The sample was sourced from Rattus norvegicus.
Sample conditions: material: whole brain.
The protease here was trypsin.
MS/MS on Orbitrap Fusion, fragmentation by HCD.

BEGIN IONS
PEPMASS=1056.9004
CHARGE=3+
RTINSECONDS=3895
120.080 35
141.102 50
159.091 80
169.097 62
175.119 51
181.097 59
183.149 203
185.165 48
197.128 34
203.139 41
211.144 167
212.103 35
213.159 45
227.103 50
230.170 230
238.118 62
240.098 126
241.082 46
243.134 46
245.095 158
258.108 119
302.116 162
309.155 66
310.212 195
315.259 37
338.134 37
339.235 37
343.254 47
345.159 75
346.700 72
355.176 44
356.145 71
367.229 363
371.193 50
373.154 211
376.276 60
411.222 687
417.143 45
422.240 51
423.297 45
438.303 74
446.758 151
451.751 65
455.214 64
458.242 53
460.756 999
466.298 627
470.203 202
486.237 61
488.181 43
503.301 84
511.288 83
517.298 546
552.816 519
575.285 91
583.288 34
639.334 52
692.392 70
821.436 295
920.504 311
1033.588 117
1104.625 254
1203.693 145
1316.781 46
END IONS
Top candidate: [+229.1629]-HVPEEVLAVLEQEPIVLPAWDPM[+15.9949]GALA
ID confidence: good, 90%
Mods: a TMT 6/10/11-plex tag on the N-terminus and oxidation on M23
Molecular formula: C143[13C]4H231N32[15N]O42S
Error: +0.4 ppm
Explained intensity: 89%
Bonds covered: 11 of 26
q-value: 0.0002
Precursor neutral mass: 3167.679 Da
Fragment annotation:
y2 203.139
y6 575.285
b1 367.229
b2 466.298
b4 692.392
b4^2+ 346.700
b5 821.436
b5^2+ 411.222
b6 920.504
b6^2+ 460.756
b7 1033.588
b7^2+ 517.298
b8 1104.625
b8^2+ 552.816
b9 1203.693
b10 1316.781
y6-64 511.288
b6-18^2+ 451.751
a1 339.235
a2 438.303
int. PA-28 141.102
int. PA 169.097
int. PI-28 183.149
int. VL-28 185.165
int. VP 197.128
int. PI 211.144
int. VL 213.159
int. PE 227.103
int. EQ-18 240.098
int. LE 243.134
int. PM[+15.9949] 245.095
int. EQ 258.108
int. PM[+15.9949]G 302.116
int. PIV 310.212
int. PEE-18 338.134
int. PAW 355.176
int. PEE 356.145
int. LEQ 371.193
int. PM[+15.9949]GA 373.154
int. DPM[+15.9949]G 417.143
int. PIVL 423.297
int. VPEE 455.214
int. PAWD 470.203
int. PM[+15.9949]GAL 486.237
int. PEEVLA 639.334
immonium W 159.091
whole tag 230.170